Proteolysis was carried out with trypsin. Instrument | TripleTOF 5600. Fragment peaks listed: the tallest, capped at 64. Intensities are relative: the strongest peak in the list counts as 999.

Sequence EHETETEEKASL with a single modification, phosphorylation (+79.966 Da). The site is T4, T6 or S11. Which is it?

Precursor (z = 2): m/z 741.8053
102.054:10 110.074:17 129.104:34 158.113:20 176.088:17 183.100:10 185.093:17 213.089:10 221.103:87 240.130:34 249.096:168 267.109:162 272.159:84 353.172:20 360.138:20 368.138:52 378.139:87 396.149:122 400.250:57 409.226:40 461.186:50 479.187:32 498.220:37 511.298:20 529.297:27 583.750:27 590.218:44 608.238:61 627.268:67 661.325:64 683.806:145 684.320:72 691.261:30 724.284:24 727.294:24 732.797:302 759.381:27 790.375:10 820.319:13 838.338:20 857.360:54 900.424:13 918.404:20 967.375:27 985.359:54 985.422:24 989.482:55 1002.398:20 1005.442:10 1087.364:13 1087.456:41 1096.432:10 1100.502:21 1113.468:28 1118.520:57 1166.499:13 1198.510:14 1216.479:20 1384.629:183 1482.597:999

Position of the modification: S11. Written out: EHETETEEKAS[Phospho]L. ion(s): b6 at 727.294, b8 at 985.359 and b9 at 1113.468 | fits: S11 | does not fit: T6. The site that agrees with y7 at 857.360, b8 at 985.359 and b9 at 1113.468 is S11 and not T4.

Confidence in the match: near certain
Marked peaks:
102.054 → a1
110.074 → imm H
249.096 → b2-H2O
267.109 → b2
272.159 → y3-H3PO4
360.138 → internal-ETE
378.139 → b3-H2O
396.149 → b3
400.250 → y4-H3PO4
461.186 → internal-ETET
479.187 → b4-H2O
529.297 → y5-H3PO4
583.750 → b10-H2O++
608.238 → b5-H2O
627.268 → y5
727.294 → b6
732.797 → p-H2O++
759.381 → y7-H3PO4
838.338 → b7-H2O
857.360 → y7
967.375 → b8-H2O
985.359 → b8
989.482 → y9-H3PO4
1087.456 → y9
1096.432 → b9-NH3
1113.468 → b9
1118.520 → y10-H3PO4
1166.499 → b10-H2O
1198.510 → y10-H2O
1216.479 → y10
1482.597 → p